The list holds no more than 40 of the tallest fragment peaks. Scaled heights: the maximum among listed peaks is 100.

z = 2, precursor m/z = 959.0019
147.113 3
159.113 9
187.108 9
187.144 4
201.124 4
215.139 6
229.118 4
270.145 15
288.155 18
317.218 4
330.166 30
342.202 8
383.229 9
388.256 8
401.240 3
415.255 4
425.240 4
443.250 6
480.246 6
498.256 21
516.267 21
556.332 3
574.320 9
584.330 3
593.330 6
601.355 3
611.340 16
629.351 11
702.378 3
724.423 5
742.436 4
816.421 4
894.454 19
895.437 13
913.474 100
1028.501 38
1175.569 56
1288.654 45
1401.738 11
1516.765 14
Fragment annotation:
mz,ion
147.113,y1
317.218,y3
388.256,y4
574.320,y6
702.378,y7
816.421,y8
913.474,y9
1028.501,y10
1175.569,y11
1288.654,y12
1401.738,y13
1516.765,y14
187.108,b2
288.155,b3
401.240,b4
516.267,b5
629.351,b6
742.436,b7
270.145,b3-H2O
383.229,b4-H2O
498.256,b5-H2O
611.340,b6-H2O
724.423,b7-H2O
159.113,a2
601.355,a6
187.144,int TL-CO
201.124,int VT
215.139,int TL
229.118,int LD
330.166,int TLD
342.202,int LDI
443.250,int TLDI
Hits:
  SVTLDILFDPNQGEAGLK (99%)
Elemental formula: C85H137N21O29
Theoretical neutral mass: 1915.9891 Da
Precursor error: +0.1 ppm
Intensity explained: 90%
Cleavages seen: 14 of 17
Protein: Ferredoxin-dependent glutamate synthase 1 (gltB, P55037)
Organism: Synechocystis sp.
Order not fixed by the main ion series: S1-V2, G13-E14, G16-L17

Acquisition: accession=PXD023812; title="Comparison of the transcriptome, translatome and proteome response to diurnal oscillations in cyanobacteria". Species of origin: Synechocystis sp. PCC 6803 substr. GT-I. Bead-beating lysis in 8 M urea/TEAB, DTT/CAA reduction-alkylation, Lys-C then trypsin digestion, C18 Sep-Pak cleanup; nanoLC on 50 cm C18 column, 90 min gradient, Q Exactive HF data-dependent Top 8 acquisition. The sample: strain: PCC 6803 substrain GT-I; material: cells; medium: BG-11; setting: turbidostat photobioreactor, artificial day-night light regime, 7% CO2. The peptides result from digestion with trypsin. The measurements used Q Exactive HF as the mass spectrometer and HCD for fragmentation.